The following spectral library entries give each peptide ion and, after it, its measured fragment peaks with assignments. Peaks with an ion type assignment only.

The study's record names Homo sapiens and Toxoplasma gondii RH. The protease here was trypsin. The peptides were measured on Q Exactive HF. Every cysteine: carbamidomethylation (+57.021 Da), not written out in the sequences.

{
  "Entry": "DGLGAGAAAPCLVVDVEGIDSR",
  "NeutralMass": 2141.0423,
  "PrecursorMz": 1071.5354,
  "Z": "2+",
  "ions": {"1728.860": [72, "y17"],"1600.795": [212, "y15"],"1529.764": [266, "y14"],"1458.729": [999, "y13"],"1201.638": [48, "y11"],"1088.555": [65, "y10"],"989.497": [93, "y9"],"890.416": [55, "y8"],"775.396": [106, "y7"],"684.331": [19, "b9"],"676.319": [12, "y6"],"666.322": [41, "b9-H2O"],"613.296": [19, "b8"],"595.284": [41, "b8-H2O"],"585.302": [13, "a8"],"547.285": [34, "y5"],"542.257": [25, "b7"],"524.248": [28, "b7-H2O"],"470.242": [14, "internal PCLV"],"312.228": [22, "internal LVV"],"262.152": [27, "y2"],"213.160": [18, "internal LV"]}
}
Probability correct: 0.99